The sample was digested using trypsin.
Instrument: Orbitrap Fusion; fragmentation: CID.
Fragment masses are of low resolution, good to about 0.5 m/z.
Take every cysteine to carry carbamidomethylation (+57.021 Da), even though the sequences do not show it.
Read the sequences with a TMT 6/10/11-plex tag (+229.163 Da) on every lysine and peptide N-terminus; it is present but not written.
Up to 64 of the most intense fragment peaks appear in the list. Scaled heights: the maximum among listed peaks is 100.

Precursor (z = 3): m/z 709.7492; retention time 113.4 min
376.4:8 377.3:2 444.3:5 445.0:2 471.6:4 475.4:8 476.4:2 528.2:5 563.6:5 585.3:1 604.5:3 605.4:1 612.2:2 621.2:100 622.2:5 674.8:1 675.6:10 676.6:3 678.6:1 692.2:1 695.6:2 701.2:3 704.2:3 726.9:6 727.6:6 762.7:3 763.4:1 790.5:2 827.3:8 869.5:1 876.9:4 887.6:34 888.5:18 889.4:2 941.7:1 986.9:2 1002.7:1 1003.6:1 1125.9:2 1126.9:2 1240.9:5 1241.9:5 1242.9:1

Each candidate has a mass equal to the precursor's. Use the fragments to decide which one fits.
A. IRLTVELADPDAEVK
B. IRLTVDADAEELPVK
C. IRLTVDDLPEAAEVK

Option A: IRLTVELADPDAEVK.

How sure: almost certain
Fragment ions: y1 (376.4); y1 13C (377.3); y2 (475.4); y2 13C (476.4); b7 2+ (528.2); b8 2+ (563.6); y3 (604.5); y3 13C (605.4); b9 2+ (621.2); y4 (675.6); y4 13C (676.6); b4-H2O (695.6); b12 2+ (762.7); y5 (790.5); b13 2+ (827.3); b14 2+ (876.9); y6 (887.6); y6 13C (888.5); b6 (941.7); y7 (1002.7); b8 (1125.9); b8 13C (1126.9); b9 (1240.9); b9 13C (1241.9)